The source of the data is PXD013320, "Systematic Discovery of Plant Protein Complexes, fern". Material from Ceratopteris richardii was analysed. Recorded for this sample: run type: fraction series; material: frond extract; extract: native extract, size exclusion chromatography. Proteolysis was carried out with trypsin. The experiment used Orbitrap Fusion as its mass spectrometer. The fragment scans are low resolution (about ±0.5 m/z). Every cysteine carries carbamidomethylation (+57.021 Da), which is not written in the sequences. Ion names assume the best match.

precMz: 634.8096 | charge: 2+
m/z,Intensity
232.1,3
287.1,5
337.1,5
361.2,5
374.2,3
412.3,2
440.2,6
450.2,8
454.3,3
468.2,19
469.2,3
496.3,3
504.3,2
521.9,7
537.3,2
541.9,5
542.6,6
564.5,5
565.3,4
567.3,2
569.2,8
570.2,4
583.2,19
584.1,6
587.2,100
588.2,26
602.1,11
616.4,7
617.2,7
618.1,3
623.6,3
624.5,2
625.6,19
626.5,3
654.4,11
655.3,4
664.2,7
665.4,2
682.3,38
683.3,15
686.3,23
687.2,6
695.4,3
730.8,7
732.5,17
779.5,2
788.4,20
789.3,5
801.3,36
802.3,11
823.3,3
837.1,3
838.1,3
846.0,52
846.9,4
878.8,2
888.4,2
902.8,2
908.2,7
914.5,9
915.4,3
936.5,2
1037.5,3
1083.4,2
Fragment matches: y2 232.1; b3-H2O 337.1; y3 361.2; a4 440.2; b4-H2O 450.2; b4 468.2; b4+i 469.2; y5-H2O 569.2; b5 583.2; b5+i 584.1; y5 587.2; y5+i 588.2; precursor-H2O²⁺ 625.6; a6 654.4; b6-H2O 664.2; b6 682.3; b6+i 683.3; y6 686.3; y6+i 687.2; y7 801.3; y7+i 802.3; y8 914.5; y8+i 915.4; b9 1037.5
Possible identities: {"(pyro)-QDKIDVPEEGR": 0.99}
Intensity explained: 62%; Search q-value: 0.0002; Taxon: Ceratopteris richardii; Precursor neutral mass: 1267.605 Da